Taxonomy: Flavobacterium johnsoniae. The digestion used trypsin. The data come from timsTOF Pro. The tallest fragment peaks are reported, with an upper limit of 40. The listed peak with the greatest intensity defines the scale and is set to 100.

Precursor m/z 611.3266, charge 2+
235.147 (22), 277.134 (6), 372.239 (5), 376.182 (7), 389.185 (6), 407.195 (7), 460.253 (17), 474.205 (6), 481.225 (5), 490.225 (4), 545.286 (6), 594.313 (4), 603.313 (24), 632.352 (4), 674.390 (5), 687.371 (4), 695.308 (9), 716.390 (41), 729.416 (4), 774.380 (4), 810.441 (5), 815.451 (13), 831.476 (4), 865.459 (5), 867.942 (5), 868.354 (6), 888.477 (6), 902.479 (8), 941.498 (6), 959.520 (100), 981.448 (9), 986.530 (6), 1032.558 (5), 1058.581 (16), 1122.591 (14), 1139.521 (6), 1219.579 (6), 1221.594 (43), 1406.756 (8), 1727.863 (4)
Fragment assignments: y9 at 959.520 | y6 at 716.390 | y5 at 603.313 | a2 at 235.147 | y10 at 1058.581 | y7 at 815.451 | y8 at 902.479 | b4 at 407.195 | y3 at 376.182 | y9-H2O at 941.498 | b4-H2O at 389.185 | y4 at 490.225
Best match: YVGSVILNDNK (0.99)
Modifications: none; Elemental formula: C54H88N14O18; Monoisotopic mass: 1220.6401 Da; Mass error: -1.2 ppm; Explained intensity: 55%; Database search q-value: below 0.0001; From protein: Outer membrane receptor for ferrienterochelin and colicins (SAMN05444388_103236, A0A1M5KW87); Position in protein: 85-95; Neutral mass: 1220.639 Da